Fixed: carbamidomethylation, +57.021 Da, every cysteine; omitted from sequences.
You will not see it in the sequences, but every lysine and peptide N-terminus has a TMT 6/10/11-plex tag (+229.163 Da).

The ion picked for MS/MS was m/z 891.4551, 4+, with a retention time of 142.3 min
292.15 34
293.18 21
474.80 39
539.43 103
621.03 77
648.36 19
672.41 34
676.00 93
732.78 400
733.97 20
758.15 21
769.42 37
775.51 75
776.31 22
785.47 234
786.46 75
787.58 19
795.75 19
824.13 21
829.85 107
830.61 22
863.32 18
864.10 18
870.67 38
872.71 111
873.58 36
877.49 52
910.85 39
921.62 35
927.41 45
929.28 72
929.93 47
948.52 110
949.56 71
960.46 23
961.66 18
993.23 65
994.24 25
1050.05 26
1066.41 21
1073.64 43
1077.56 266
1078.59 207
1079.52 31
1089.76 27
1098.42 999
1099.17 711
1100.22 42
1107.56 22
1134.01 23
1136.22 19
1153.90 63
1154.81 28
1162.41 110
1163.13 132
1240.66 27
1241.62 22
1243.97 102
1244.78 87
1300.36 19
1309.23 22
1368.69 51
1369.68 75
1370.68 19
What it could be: {"LEEALYEYQPLQIETYGPHVPELEM[Oxidation]LGR": "almost certain, 99%"}
Mods: oxidation on M25 | Theoretical neutral mass: 3561.7904 Da | Share of listed intensity explained: 58% | Cleavages seen: 9 of 27 | Species: Homo sapiens | Order not shown by the fragments: L1-A4, P10-L11, Q12-Y16, G17-V20, P21-R28
Identified fragments: 539.43: b7++ or y14+++ | 672.41: b4 | 676.00: y12++ | 732.78: y19+++ | 785.47: b5 | 786.46: b5 iso1 | 829.85: y21+++ | 872.71: y15++ or y22+++ | 948.52: b6 | 949.56: b6 iso1 | 960.46: y8 | 993.23: y17++ | 1077.56: b7 | 1078.59: b7 iso1 | 1098.42: y19++ | 1162.41: y20++ | 1240.66: b8 | 1241.62: b8 iso1 | 1243.97: y21++ or b19-H2O++ | 1368.69: b9

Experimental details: Derived from Homo sapiens. Experimental condition: fraction: 2. Protease: trypsin. Instrument: Orbitrap Fusion Lumos; fragmentation: CID. Fragments were measured at unit resolution, so match them within 0.5 m/z.